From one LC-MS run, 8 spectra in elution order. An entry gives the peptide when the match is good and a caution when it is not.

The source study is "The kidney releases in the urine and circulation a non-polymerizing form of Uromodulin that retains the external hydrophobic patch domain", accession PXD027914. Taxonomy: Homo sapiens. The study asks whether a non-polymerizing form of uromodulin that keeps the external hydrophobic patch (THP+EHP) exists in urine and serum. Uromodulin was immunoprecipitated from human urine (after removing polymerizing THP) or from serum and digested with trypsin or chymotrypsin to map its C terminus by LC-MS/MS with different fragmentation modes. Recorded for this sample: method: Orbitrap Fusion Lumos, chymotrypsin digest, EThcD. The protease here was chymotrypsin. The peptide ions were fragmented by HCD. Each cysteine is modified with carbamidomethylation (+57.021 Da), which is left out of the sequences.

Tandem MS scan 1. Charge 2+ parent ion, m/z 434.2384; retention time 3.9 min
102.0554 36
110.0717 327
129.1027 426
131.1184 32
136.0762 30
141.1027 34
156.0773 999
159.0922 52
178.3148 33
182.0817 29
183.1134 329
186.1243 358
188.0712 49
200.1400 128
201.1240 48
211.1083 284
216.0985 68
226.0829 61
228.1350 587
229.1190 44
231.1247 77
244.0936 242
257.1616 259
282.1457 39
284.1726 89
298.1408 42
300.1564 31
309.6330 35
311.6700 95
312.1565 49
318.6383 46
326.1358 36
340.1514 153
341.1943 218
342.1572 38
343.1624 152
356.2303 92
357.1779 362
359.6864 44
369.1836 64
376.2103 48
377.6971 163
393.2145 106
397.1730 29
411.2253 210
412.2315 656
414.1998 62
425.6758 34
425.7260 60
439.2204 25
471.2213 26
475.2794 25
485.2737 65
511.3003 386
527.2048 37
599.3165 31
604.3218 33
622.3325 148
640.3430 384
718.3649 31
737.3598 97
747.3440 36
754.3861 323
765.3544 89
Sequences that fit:
1. LNEVAGKH: very strong
Molecular formula: C37H62N12O12
Share of listed intensity explained: 76%
Bonds covered: 7 of 7
Protein: Argininosuccinate synthase (ASS1, P00966)
Protein's organism: Homo sapiens
Stretches of unproven order: none
Ion assignments:
102.0554 36 immonium E
110.0717 327 immonium H
129.1027 426 n/a
131.1184 32 n/a
136.0762 30 n/a
141.1027 34 n/a
156.0773 999 y1
159.0922 52 n/a
178.3148 33 n/a
182.0817 29 n/a
183.1134 329 n/a
186.1243 358 internal GK
188.0712 49 n/a
200.1400 128 a2
201.1240 48 internal EV-CO
211.1083 284 b2-NH3
216.0985 68 internal NE-CO
226.0829 61 internal NE-H2O
228.1350 587 b2
229.1190 44 internal EV
231.1247 77 n/a
244.0936 242 internal NE
257.1616 259 internal AGK
282.1457 39 internal EVA-H2O
284.1726 89 y2
298.1408 42 n/a
300.1564 31 internal EVA
309.6330 35 n/a
311.6700 95 y6-H2O 2+
312.1565 49 n/a
318.6383 46 n/a
326.1358 36 n/a
340.1514 153 b3-NH3
341.1943 218 y3
342.1572 38 n/a
343.1624 152 internal NEV
356.2303 92 internal VAGK
357.1779 362 b3
359.6864 44 n/a
369.1836 64 y7-NH3 2+
376.2103 48 n/a
377.6971 163 y7 2+
393.2145 106 n/a
397.1730 29 n/a
411.2253 210 n/a
412.2315 656 y4
414.1998 62 internal NEVA
425.6758 34 n/a
425.7260 60 p-NH3 2+
439.2204 25 b4-NH3
471.2213 26 n/a
475.2794 25 n/a
485.2737 65 n/a
511.3003 386 y5
527.2048 37 n/a
599.3165 31 n/a
604.3218 33 n/a
622.3325 148 y6-H2O
640.3430 384 y6
718.3649 31 n/a
737.3598 97 y7-NH3
747.3440 36 n/a
754.3861 323 y7
765.3544 89 n/a

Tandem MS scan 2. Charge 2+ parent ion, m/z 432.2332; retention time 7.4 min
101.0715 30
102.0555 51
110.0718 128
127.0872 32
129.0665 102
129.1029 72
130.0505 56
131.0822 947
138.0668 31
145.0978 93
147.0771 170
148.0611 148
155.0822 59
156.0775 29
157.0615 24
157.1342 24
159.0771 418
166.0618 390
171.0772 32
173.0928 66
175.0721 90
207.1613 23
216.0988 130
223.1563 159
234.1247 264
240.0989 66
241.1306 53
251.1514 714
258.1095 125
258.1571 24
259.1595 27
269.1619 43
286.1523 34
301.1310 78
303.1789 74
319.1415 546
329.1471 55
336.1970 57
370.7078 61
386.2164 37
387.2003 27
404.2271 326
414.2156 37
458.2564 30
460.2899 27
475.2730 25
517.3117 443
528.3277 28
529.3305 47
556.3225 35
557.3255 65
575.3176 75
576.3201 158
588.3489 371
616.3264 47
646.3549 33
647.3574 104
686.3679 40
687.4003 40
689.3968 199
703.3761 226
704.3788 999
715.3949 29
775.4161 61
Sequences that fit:
1. SSTAITRQ: very strong
Molecular formula: C34H62N12O14
Share of listed intensity explained: 25%
Bonds covered: 6 of 7
Protein: Lysosomal alpha-glucosidase (GAA, P10253)
Protein's organism: Homo sapiens
Stretches of unproven order: none
Ion assignments:
101.0715 30 immonium Q
102.0555 51 n/a
110.0718 128 n/a
127.0872 32 n/a
129.0665 102 y1-H2O
129.1029 72 n/a
130.0505 56 y1-NH3
131.0822 947 n/a
138.0668 31 n/a
145.0978 93 n/a
147.0771 170 y1
148.0611 148 n/a
155.0822 59 n/a
156.0775 29 n/a
157.0615 24 b2-H2O
157.1342 24 n/a
159.0771 418 n/a
166.0618 390 n/a
171.0772 32 n/a
173.0928 66 n/a
175.0721 90 b2
207.1613 23 n/a
216.0988 130 n/a
223.1563 159 n/a
234.1247 264 n/a
240.0989 66 n/a
241.1306 53 n/a
251.1514 714 n/a
258.1095 125 b3-H2O
258.1571 24 n/a
259.1595 27 y4 2+
269.1619 43 n/a
286.1523 34 y2-NH3
301.1310 78 n/a
303.1789 74 y2
319.1415 546 n/a
329.1471 55 b4-H2O
336.1970 57 y6-H2O 2+
370.7078 61 n/a
386.2164 37 y3-H2O
387.2003 27 y3-NH3
404.2271 326 y3
414.2156 37 n/a
458.2564 30 n/a
460.2899 27 n/a
475.2730 25 n/a
517.3117 443 y4
528.3277 28 n/a
529.3305 47 n/a
556.3225 35 n/a
557.3255 65 n/a
575.3176 75 n/a
576.3201 158 n/a
588.3489 371 y5
616.3264 47 n/a
646.3549 33 n/a
647.3574 104 n/a
686.3679 40 n/a
687.4003 40 n/a
689.3968 199 y6
703.3761 226 n/a
704.3788 999 n/a
715.3949 29 n/a
775.4161 61 n/a

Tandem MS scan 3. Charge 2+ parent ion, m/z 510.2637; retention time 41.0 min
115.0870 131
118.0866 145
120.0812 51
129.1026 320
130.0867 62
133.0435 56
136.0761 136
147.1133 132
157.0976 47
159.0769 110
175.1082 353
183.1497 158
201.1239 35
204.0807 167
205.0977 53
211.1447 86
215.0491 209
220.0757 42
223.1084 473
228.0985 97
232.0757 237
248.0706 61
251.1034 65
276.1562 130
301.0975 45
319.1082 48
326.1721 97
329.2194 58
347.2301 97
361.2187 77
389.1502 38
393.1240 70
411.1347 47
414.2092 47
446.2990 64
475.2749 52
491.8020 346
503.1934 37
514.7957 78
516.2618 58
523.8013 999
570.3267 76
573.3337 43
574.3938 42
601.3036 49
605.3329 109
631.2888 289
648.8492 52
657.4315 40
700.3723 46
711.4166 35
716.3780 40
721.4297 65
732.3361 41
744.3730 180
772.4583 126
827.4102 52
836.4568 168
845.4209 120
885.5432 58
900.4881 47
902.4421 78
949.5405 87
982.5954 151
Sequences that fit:
1. KNCIDITGV: very strong
Molecular formula: C42H74N12O15S
Share of listed intensity explained: 21%
Bonds covered: 5 of 8
Protein: Vesicular integral-membrane protein VIP36 (LMAN2, Q12907)
Protein's organism: Homo sapiens
Stretches of unproven order: K1-I4
Ion assignments:
115.0870 131 n/a
118.0866 145 y1
120.0812 51 n/a
129.1026 320 n/a
130.0867 62 n/a
133.0435 56 immonium C(cam)
136.0761 136 n/a
147.1133 132 n/a
157.0976 47 y2-H2O
159.0769 110 n/a
175.1082 353 y2
183.1497 158 n/a
201.1239 35 n/a
204.0807 167 n/a
205.0977 53 n/a
211.1447 86 n/a
215.0491 209 n/a
220.0757 42 n/a
223.1084 473 n/a
228.0985 97 n/a
232.0757 237 n/a
248.0706 61 n/a
251.1034 65 n/a
276.1562 130 y3
301.0975 45 n/a
319.1082 48 n/a
326.1721 97 n/a
329.2194 58 n/a
347.2301 97 n/a
361.2187 77 n/a
389.1502 38 n/a
393.1240 70 n/a
411.1347 47 n/a
414.2092 47 b7-H2O 2+
446.2990 64 n/a
475.2749 52 n/a
491.8020 346 n/a
503.1934 37 n/a
514.7957 78 n/a
516.2618 58 b4
523.8013 999 n/a
570.3267 76 n/a
573.3337 43 n/a
574.3938 42 n/a
601.3036 49 n/a
605.3329 109 n/a
631.2888 289 b5
648.8492 52 n/a
657.4315 40 n/a
700.3723 46 n/a
711.4166 35 n/a
716.3780 40 a6
721.4297 65 n/a
732.3361 41 n/a
744.3730 180 b6
772.4583 126 n/a
827.4102 52 b7-H2O
836.4568 168 n/a
845.4209 120 b7
885.5432 58 n/a
900.4881 47 n/a
902.4421 78 b8
949.5405 87 n/a
982.5954 151 n/a

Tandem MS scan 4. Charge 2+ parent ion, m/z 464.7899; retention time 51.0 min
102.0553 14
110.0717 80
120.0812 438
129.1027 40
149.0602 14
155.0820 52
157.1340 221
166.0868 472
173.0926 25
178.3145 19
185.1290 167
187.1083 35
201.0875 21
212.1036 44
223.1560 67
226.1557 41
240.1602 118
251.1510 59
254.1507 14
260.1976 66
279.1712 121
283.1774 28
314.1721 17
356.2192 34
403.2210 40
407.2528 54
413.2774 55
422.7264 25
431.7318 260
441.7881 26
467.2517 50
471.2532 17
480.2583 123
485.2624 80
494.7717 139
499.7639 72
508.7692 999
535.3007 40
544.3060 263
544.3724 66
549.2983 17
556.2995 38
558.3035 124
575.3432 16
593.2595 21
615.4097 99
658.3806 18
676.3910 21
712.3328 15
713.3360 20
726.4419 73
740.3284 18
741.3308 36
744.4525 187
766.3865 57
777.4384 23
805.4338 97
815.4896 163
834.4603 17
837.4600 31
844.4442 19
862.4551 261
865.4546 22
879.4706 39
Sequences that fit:
1. LAELEKIL: moderate
Ion assignments:
102.0553 14 immonium E
110.0717 80 n/a
120.0812 438 n/a
129.1027 40 n/a
149.0602 14 n/a
155.0820 52 n/a
157.1340 221 a2
166.0868 472 n/a
173.0926 25 n/a
178.3145 19 n/a
185.1290 167 b2
187.1083 35 n/a
201.0875 21 n/a
212.1036 44 n/a
223.1560 67 n/a
226.1557 41 n/a
240.1602 118 n/a
251.1510 59 n/a
254.1507 14 n/a
260.1976 66 n/a
279.1712 121 n/a
283.1774 28 n/a
314.1721 17 b3
356.2192 34 n/a
403.2210 40 n/a
407.2528 54 n/a
413.2774 55 n/a
422.7264 25 n/a
431.7318 260 n/a
441.7881 26 n/a
467.2517 50 n/a
471.2532 17 n/a
480.2583 123 n/a
485.2624 80 n/a
494.7717 139 n/a
499.7639 72 n/a
508.7692 999 n/a
535.3007 40 n/a
544.3060 263 n/a
544.3724 66 n/a
549.2983 17 n/a
556.2995 38 b5
558.3035 124 n/a
575.3432 16 n/a
593.2595 21 n/a
615.4097 99 y5
658.3806 18 n/a
676.3910 21 n/a
712.3328 15 n/a
713.3360 20 n/a
726.4419 73 y6-H2O
740.3284 18 n/a
741.3308 36 n/a
744.4525 187 y6
766.3865 57 n/a
777.4384 23 n/a
805.4338 97 n/a
815.4896 163 y7
834.4603 17 n/a
837.4600 31 n/a
844.4442 19 n/a
862.4551 261 n/a
865.4546 22 n/a
879.4706 39 n/a

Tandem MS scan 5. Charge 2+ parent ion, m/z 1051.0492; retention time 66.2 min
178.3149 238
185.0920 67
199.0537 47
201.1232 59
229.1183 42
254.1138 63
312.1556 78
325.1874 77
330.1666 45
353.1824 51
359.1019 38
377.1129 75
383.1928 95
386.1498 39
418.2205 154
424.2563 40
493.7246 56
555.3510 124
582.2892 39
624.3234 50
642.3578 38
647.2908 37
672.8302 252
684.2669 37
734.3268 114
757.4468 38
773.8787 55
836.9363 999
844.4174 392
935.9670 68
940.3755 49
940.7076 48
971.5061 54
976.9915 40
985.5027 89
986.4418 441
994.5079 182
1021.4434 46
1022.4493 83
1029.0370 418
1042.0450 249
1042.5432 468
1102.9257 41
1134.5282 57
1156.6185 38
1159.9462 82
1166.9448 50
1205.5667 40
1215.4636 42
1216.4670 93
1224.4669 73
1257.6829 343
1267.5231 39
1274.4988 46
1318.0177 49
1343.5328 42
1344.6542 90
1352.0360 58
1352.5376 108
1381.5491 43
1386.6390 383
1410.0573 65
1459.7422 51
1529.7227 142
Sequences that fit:
1. VITDGRSDTQRDTTPLNVL: strong
Molecular formula: C87H149N27O33
Share of listed intensity explained: 48%
Bonds covered: 7 of 18
Protein: Collagen alpha-1(VI) chain (COL6A1, P12109)
Protein's organism: Homo sapiens
Stretches of unproven order: V1-D4, G5-R6, S7-D8, T9-D12, P15-N17
Ion assignments:
178.3149 238 n/a
185.0920 67 n/a
199.0537 47 n/a
201.1232 59 n/a
229.1183 42 n/a
254.1138 63 n/a
312.1556 78 internal ITD-H2O
325.1874 77 internal PLN
330.1666 45 internal ITD
353.1824 51 n/a
359.1019 38 n/a
377.1129 75 n/a
383.1928 95 n/a
386.1498 39 n/a
418.2205 154 n/a
424.2563 40 internal PLNV
493.7246 56 n/a
555.3510 124 y5
582.2892 39 n/a
624.3234 50 n/a
642.3578 38 b6
647.2908 37 n/a
672.8302 252 b12 2+
684.2669 37 n/a
734.3268 114 n/a
757.4468 38 y7
773.8787 55 b14 2+
836.9363 999 y15 2+
844.4174 392 b8
935.9670 68 b17 2+
940.3755 49 n/a
940.7076 48 n/a
971.5061 54 n/a
976.9915 40 b18-NH3 2+
985.5027 89 b18 2+
986.4418 441 n/a
994.5079 182 n/a
1021.4434 46 n/a
1022.4493 83 n/a
1029.0370 418 n/a
1042.0450 249 p-H2O 2+
1042.5432 468 p-NH3 2+
1102.9257 41 n/a
1134.5282 57 n/a
1156.6185 38 n/a
1159.9462 82 n/a
1166.9448 50 n/a
1205.5667 40 n/a
1215.4636 42 n/a
1216.4670 93 n/a
1224.4669 73 n/a
1257.6829 343 y11
1267.5231 39 n/a
1274.4988 46 n/a
1318.0177 49 n/a
1343.5328 42 n/a
1344.6542 90 b12
1352.0360 58 n/a
1352.5376 108 n/a
1381.5491 43 n/a
1386.6390 383 n/a
1410.0573 65 n/a
1459.7422 51 y13
1529.7227 142 b14-NH3

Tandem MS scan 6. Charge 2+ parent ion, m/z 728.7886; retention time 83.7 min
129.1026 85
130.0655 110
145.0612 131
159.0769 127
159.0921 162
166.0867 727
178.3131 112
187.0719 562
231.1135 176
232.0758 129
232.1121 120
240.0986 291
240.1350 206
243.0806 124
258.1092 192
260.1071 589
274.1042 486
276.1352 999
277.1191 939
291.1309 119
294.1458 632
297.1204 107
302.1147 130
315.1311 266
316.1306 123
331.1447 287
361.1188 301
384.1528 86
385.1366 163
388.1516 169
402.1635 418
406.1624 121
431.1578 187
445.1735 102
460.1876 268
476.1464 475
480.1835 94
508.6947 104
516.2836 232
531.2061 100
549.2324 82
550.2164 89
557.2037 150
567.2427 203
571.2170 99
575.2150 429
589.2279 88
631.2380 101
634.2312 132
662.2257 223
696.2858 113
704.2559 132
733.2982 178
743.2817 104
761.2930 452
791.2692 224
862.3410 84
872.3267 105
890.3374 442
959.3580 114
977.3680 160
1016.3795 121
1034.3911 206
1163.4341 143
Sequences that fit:
1. VCAEDWESGEQF: very strong
Molecular formula: C62H85N15O24S
Share of listed intensity explained: 80%
Bonds covered: 10 of 11
Stretches of unproven order: V1-C2
Ion assignments:
129.1026 85 n/a
130.0655 110 n/a
145.0612 131 internal SG
159.0769 127 internal GE-CO
159.0921 162 immonium W
166.0867 727 y1
178.3131 112 n/a
187.0719 562 internal GE
231.1135 176 n/a
232.0758 129 internal CA
232.1121 120 a2
240.0986 291 internal EQ-H2O
240.1350 206 n/a
243.0806 124 n/a
258.1092 192 internal EQ
260.1071 589 b2
274.1042 486 internal ESG
276.1352 999 y2-H2O
277.1191 939 y2-NH3
291.1309 119 n/a
294.1458 632 y2
297.1204 107 internal GEQ-H2O
302.1147 130 internal DW
315.1311 266 internal GEQ
316.1306 123 internal WE
331.1447 287 b3
361.1188 301 internal CAE
384.1528 86 n/a
385.1366 163 n/a
388.1516 169 n/a
402.1635 418 internal SGEQ
406.1624 121 y3-NH3
431.1578 187 internal EDW
445.1735 102 n/a
460.1876 268 b4
476.1464 475 internal CAED
480.1835 94 n/a
508.6947 104 n/a
516.2836 232 n/a
531.2061 100 n/a
549.2324 82 y5-H2O
550.2164 89 y5-NH3
557.2037 150 b5-H2O
567.2427 203 y5
571.2170 99 n/a
575.2150 429 b5
589.2279 88 n/a
631.2380 101 n/a
634.2312 132 n/a
662.2257 223 n/a
696.2858 113 y6
704.2559 132 n/a
733.2982 178 a6
743.2817 104 b6-H2O
761.2930 452 b6
791.2692 224 n/a
862.3410 84 a7
872.3267 105 b7-H2O
890.3374 442 b7
959.3580 114 b8-H2O
977.3680 160 b8
1016.3795 121 b9-H2O
1034.3911 206 b9
1163.4341 143 b10

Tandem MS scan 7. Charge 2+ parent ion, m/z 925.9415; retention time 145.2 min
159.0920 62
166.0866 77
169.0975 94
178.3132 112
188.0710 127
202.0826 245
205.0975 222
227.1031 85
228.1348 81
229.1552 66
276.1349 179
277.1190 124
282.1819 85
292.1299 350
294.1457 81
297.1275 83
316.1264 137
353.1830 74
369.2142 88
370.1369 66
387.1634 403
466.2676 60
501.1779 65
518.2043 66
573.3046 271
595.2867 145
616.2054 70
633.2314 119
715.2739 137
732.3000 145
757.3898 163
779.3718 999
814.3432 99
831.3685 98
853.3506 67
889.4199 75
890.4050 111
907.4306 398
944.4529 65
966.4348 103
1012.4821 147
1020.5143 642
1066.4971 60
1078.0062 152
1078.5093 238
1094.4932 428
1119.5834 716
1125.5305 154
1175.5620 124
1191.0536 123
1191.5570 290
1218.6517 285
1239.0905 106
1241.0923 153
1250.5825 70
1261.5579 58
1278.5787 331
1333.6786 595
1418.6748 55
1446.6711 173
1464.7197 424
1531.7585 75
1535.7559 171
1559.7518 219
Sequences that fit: unknown

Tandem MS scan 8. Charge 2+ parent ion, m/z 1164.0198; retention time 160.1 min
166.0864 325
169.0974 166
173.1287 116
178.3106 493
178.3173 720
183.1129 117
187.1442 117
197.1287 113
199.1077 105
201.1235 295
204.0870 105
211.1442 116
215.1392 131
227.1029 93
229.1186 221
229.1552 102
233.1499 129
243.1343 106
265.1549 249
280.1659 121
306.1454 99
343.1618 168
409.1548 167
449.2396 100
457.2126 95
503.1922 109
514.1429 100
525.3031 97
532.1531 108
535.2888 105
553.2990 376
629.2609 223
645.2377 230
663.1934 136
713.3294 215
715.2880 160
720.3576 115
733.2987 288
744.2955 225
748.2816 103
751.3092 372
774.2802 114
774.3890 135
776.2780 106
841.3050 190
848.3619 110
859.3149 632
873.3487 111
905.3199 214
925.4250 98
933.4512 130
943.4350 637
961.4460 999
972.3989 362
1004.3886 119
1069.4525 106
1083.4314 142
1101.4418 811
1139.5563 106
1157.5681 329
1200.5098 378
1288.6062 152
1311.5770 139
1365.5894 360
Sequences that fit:
1. TFCPTGSPIPVMEGDDDIEVF via the M+1 peak: strong
Molecular formula: C102H152N22O36S2
Share of listed intensity explained: 36%
Bonds covered: 8 of 20
Protein: Bis(monoacylglycero)phosphate synthase CLN5 (CLN5, O75503)
Protein's organism: Homo sapiens
Stretches of unproven order: T1-C3, P4-S7, P10-V11, E13-E19
Ion assignments:
166.0864 325 y1
169.0974 166 n/a
173.1287 116 n/a
178.3106 493 n/a
178.3173 720 n/a
183.1129 117 n/a
187.1442 117 n/a
197.1287 113 n/a
199.1077 105 n/a
201.1235 295 n/a
204.0870 105 n/a
211.1442 116 n/a
215.1392 131 n/a
227.1029 93 n/a
229.1186 221 n/a
229.1552 102 n/a
233.1499 129 n/a
243.1343 106 n/a
265.1549 249 y2
280.1659 121 n/a
306.1454 99 n/a
343.1618 168 internal PTGS
409.1548 167 b3
449.2396 100 n/a
457.2126 95 internal PVME
503.1922 109 n/a
514.1429 100 n/a
525.3031 97 n/a
532.1531 108 n/a
535.2888 105 n/a
553.2990 376 internal PTGSPI
629.2609 223 internal PVMEGD
645.2377 230 n/a
663.1934 136 n/a
713.3294 215 n/a
715.2880 160 n/a
720.3576 115 n/a
733.2987 288 b7-H2O
744.2955 225 n/a
748.2816 103 n/a
751.3092 372 b7
774.2802 114 n/a
774.3890 135 n/a
776.2780 106 n/a
841.3050 190 n/a
848.3619 110 b8
859.3149 632 n/a
873.3487 111 n/a
905.3199 214 n/a
925.4250 98 n/a
933.4512 130 a9
943.4350 637 b9-H2O
961.4460 999 b9
972.3989 362 n/a
1004.3886 119 n/a
1069.4525 106 n/a
1083.4314 142 n/a
1101.4418 811 n/a
1139.5563 106 b11-H2O
1157.5681 329 b11
1200.5098 378 n/a
1288.6062 152 b12
1311.5770 139 n/a
1365.5894 360 y12